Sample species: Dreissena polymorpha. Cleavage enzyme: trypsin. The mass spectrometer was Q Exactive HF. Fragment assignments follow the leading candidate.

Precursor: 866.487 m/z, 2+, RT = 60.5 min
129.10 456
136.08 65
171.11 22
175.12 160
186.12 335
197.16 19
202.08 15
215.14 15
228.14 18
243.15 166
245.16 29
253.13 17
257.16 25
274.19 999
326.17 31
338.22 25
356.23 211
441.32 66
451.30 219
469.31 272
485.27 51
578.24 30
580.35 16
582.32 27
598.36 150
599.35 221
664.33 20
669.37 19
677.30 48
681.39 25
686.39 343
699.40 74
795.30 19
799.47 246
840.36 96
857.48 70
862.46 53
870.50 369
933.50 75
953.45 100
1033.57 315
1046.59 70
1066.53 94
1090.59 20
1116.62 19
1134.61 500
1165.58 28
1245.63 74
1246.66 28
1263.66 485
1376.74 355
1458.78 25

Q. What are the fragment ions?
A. 175.12 y1, 274.19 y2, 599.35 y5, 686.39 y6, 799.47 y7, 870.50 y8, 1033.57 y9, 1134.61 y10, 1263.66 y11, 1376.74 y12, 171.11 b2, 228.14 b3, 356.23 b4, 469.31 b5, 598.36 b6, 699.40 b7, 862.46 b8, 933.50 b9, 1046.59 b10, 1458.78 b14, 257.16 y2-NH3, 485.27 y4-NH3, 582.32 y5-NH3, 338.22 b4-H2O, 451.30 b5-H2O, 580.35 b6-H2O, 681.39 b7-H2O, 441.32 a5, 857.48 prec-H2O^2, 186.12 internal GK, 243.15 internal GGK, 326.17 internal PID, 136.08 imm Y

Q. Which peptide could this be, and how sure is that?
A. LGGKLETYAISPIDVR
Match confidence: 99%
Competing matches: none found
Further peaks fit a co-eluting peptide: YSNSDVIIYVGC(cam)GER [z=2] - 578.24 y5, 677.30 y6, 840.36 y7, 953.45 y8, 1066.53 y9